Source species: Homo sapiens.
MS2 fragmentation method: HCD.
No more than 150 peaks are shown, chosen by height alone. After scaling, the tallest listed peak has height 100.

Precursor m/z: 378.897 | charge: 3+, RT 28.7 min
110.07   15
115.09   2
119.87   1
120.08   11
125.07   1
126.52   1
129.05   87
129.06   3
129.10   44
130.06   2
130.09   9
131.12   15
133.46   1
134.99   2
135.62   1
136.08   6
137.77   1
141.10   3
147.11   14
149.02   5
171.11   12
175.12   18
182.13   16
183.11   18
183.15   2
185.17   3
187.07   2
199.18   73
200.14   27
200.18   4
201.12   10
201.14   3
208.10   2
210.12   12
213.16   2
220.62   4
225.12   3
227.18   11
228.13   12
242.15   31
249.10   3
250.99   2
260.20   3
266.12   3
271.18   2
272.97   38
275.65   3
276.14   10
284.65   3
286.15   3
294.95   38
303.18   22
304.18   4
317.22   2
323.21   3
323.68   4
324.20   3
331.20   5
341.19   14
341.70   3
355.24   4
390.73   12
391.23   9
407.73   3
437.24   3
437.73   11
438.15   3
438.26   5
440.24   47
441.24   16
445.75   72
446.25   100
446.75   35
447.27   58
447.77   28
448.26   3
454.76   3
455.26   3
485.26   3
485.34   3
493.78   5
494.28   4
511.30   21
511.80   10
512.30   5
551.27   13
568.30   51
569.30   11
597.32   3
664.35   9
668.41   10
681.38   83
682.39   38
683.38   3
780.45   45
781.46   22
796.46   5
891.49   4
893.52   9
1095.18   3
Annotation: 175.12 = y1 +R | 303.18 = y2 +Q | 440.24 = y3 +H | 220.62 = y3^2+ | 568.30 = y4 +Q | 284.65 = y4^2+ | 681.38 = y5 +L | 341.19 = y5^2+ | 780.45 = y6 +V | 390.73 = y6^2+ | 454.76 = y7^2+ +Q | 511.30 = y8^2+ +L | 227.18 = b2 +LL | 355.24 = b3 +Q | 286.15 = y2-NH3 | 551.27 = y4-NH3 | 276.14 = y4-NH3^2+ | 664.35 = y5-NH3 | 891.49 = y7-NH3 | 446.25 = y7-NH3^2+ | 199.18 = a2 | 185.17 = internal-VL-CO | 200.14 = internal-QV-CO | 213.16 = internal-VL | 228.13 = internal-QV | 242.15 = internal-LQ | 266.12 = internal-QH | 110.07 = immonium H | 200.18 = a2 13C | 201.14 = internal-QV-CO 13C | 304.18 = y2 13C | 341.70 = y5^2+ 13C | 391.23 = y6^2+ 13C | 441.24 = y3 13C | 446.75 = y7-NH3^2+ 13C | 455.26 = y7^2+ 13C | 511.80 = y8^2+ 13C | 512.30 = y8^2+ 13C2 | 569.30 = y4 13C | 682.39 = y5 13C | 781.46 = y6 13C
Top candidate: LLQVLQHQR
Match confidence: very high, 99%
Also possible: nothing close
Mods: none
Elemental formula: C50H87N17O13
Calculated monoisotopic mass: 1133.6669 Da
Bond coverage: 8 of 8
Source protein: Tetratricopeptide repeat protein 4 (TTC4, O95801)
Stretches of unproven order: none